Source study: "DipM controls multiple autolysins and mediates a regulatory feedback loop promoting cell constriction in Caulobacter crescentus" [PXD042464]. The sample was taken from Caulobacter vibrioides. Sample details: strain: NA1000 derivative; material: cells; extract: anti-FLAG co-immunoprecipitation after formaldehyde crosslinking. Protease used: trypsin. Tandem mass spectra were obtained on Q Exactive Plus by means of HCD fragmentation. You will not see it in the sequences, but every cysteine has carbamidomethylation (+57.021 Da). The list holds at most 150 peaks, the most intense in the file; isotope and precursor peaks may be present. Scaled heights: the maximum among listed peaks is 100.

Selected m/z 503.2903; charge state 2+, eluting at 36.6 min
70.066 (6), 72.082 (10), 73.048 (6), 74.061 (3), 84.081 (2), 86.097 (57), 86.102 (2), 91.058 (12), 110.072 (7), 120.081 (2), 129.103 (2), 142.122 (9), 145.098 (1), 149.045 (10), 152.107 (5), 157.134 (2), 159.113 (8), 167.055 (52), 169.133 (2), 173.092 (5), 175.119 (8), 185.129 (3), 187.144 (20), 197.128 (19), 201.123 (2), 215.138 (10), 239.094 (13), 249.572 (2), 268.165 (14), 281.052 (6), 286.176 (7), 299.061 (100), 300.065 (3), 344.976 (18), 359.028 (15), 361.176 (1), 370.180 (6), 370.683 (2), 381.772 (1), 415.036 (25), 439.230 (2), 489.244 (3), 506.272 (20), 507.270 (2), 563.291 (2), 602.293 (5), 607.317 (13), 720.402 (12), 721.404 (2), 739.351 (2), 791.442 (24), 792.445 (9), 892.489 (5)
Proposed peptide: LTALTPSFR (confident)
Error: +0.6 ppm; Bond coverage: 6 of 8; Organism: Caulobacter vibrioides; Measured neutral mass: 1004.566 Da; Stretches of unproven order: P6-F8
Explained peaks: 70.07 imm. P | 74.06 imm. T | 86.10 imm. L/I | 120.08 imm. F | 175.12 y1 | 187.14 a2 | 197.13 b2-H2O | 215.14 b2 | 268.17 b3-H2O | 286.18 b3 | 489.24 y4-NH3 | 506.27 y4 | 607.32 y5 | 720.40 y6 | 721.40 y6 M+1 | 791.44 y7 | 792.45 y7 M+1 | 892.49 y8